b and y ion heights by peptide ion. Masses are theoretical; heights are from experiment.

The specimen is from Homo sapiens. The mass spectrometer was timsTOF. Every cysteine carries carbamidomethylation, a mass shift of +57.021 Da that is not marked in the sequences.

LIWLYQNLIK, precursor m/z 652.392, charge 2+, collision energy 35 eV
413.255 754 b3
487.324 163 y4
526.339 666 b4
615.382 842 y5
689.402 352 b5
778.446 999 y6
891.530 892 y7
931.504 201 b7
1077.609 679 y8
1190.693 245 y9

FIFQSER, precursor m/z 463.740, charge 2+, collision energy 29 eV
261.160 160 b2
304.162 490 y2
391.194 226 y3
519.252 649 y4
666.321 999 y5
779.405 123 y6

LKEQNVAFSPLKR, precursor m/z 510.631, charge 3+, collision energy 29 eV
300.695 535 y5++
371.229 407 b3
374.229 393 y6++
392.222 417 b7++
409.748 611 y7++
416.298 308 y3
513.351 294 y4
516.303 469 y9++
580.333 464 y10++
600.383 999 y5
613.330 635 b5
614.340 336 b11++
644.854 407 y11++
708.902 431 y12++
712.399 601 b6
747.451 544 y6
783.436 279 b7
818.488 616 y7
917.557 260 y8
930.504 194 b8
1031.600 388 y9
1288.701 194 y11

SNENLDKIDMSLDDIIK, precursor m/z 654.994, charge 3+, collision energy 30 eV
331.125 415 b3
445.168 508 b4
488.308 830 y4
515.246 847 b9++
525.263 737 y9++
558.252 940 b5
603.335 813 y5
645.852 711 y11++
673.279 406 b6
703.366 770 y12++
716.419 626 y6
738.338 508 b13++
759.908 999 y13++
801.374 457 b7
803.451 296 y7
816.929 711 y14++
881.451 779 y15++
914.458 550 b8
934.491 330 y8
938.472 940 y16++
1029.485 330 b9
1049.518 423 y9
1160.525 313 b10
1162.602 254 y10

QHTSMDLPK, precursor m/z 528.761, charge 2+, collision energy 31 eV
244.166 792 y2
266.125 651 b2
357.250 999 y3
585.245 540 b5
603.317 414 y5
690.349 318 y6
700.272 533 b6
791.397 910 y7
813.356 289 b7
910.409 229 b8
928.456 548 y8

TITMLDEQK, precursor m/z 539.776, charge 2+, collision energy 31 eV
215.139 349 b2
275.171 326 y2
316.187 209 b3
404.214 245 y3
447.227 181 b4
519.241 298 y4
632.325 500 y5
763.365 329 y6
804.381 127 b7
864.413 999 y7
932.439 140 b8
977.497 115 y8

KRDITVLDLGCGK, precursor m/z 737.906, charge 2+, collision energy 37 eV
204.134 548 y2
400.230 999 b3
513.314 544 b4
941.541 358 b8
962.498 221 y9
1054.625 181 b9
1075.582 438 y10

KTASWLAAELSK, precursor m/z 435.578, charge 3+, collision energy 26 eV
347.229 411 y3
459.258 146 y8++
476.271 224 y4
547.309 271 y5
574.298 999 b5
618.346 420 y6
687.382 170 b6
731.430 307 y7
758.420 155 b7
917.509 63 y8

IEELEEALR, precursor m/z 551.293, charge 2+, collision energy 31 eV
243.134 714 b2
359.240 326 y3
372.177 496 b3
488.283 679 y4
617.325 999 y5
730.409 788 y6
743.346 197 b6
859.452 496 y7
988.495 421 y8

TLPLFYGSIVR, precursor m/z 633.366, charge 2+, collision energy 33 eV
215.139 203 b2
387.271 170 y3
425.276 188 b4
474.303 188 y4
531.325 476 y5
572.344 216 b5
694.388 453 y6
841.457 999 y7
954.541 201 y8
1051.594 883 y9